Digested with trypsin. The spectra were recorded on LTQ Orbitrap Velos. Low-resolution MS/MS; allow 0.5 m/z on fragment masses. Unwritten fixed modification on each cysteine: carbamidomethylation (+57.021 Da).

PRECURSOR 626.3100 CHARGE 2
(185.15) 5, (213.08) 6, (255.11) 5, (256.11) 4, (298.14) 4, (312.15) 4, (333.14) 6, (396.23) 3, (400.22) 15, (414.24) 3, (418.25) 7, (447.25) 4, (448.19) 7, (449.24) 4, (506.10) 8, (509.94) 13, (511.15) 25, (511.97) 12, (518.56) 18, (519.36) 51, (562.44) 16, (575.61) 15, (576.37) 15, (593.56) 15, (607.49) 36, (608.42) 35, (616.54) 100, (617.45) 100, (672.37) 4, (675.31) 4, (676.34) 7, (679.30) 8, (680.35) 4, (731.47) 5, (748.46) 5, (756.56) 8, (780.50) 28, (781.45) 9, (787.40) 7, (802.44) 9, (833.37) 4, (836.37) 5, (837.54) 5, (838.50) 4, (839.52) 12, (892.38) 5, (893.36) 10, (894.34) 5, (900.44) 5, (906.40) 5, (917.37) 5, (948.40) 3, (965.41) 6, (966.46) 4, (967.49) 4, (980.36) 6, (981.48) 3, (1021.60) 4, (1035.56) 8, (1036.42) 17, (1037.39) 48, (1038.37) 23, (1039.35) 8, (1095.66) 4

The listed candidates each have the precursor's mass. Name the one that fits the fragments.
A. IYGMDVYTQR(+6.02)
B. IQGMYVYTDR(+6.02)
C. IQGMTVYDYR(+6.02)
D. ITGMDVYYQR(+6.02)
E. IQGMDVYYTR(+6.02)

Option D: ITGMDVYYQR(+6.02). Matched b and y ions: 3 for A, 2 for B, 1 for C, 6 for D and 2 for E.

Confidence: 90%
Marked peaks:
1037.39 y8
519.36 y8^2+
518.56 b5
780.50 b7
781.45 b7 iso1
1038.37 y8 iso1